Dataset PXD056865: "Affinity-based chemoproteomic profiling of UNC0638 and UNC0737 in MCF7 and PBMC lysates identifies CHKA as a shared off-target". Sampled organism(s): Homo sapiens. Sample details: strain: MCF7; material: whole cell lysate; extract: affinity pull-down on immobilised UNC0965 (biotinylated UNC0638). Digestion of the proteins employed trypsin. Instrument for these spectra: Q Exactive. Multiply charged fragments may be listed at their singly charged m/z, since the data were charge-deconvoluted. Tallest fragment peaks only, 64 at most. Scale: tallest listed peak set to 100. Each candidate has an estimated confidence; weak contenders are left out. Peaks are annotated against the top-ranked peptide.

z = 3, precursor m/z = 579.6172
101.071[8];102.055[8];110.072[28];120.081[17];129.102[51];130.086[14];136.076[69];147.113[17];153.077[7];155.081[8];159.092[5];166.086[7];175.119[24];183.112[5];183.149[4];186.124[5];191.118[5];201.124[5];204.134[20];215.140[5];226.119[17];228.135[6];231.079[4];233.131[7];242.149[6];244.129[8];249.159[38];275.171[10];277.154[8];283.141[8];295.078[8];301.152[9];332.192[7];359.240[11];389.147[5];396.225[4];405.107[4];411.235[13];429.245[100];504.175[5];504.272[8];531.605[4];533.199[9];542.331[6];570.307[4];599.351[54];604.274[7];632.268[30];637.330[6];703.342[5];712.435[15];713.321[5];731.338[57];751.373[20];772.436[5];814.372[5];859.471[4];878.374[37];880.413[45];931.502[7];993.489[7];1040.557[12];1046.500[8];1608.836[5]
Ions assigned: 102.055 Imm-E, 129.102 y1-H2O+, 130.086 y1-NH3+, 147.113 y1+, 155.081 PG internal, 186.124 y2-H2O+, 204.134 y2+, 226.119 b2-H2O+, 244.129 b2+, 275.171 y3+, 283.141 PGAG internal, 295.078 M[Oxidation]M[Oxidation] internal, 332.192 y4+, 389.147 C[Carbamidomethyl]EV internal, 405.107 DC[Carbamidomethyl]E internal, 429.245 y5+, 504.175 DC[Carbamidomethyl]EV internal, 533.199 b4+, 542.331 y6+, 599.351 y7+, 604.274 a5+, 632.268 b5+, 703.342 a6+, 712.435 y8+, 713.321 b6-H2O+, 731.338 b6+, 814.372 b7-CH4SO+, 859.471 y9+, 878.374 b7+
First choice: KDC[Carbamidomethyl]EVVM[Oxidation]M[Oxidation]IGLPGAGK, very high, 99%
Mods: carbamidomethylation on C3, oxidation on M7 and oxidation on M8
Calculated mass: 1735.8307 Da
Precursor error: -0.5 ppm
Protein: Heterogeneous nuclear ribonucleoprotein U (HNRNPU, Q00839)
Location: 495-510
Taxon: Homo sapiens
Order not fixed by the main ion series: K1-D2, C3-E4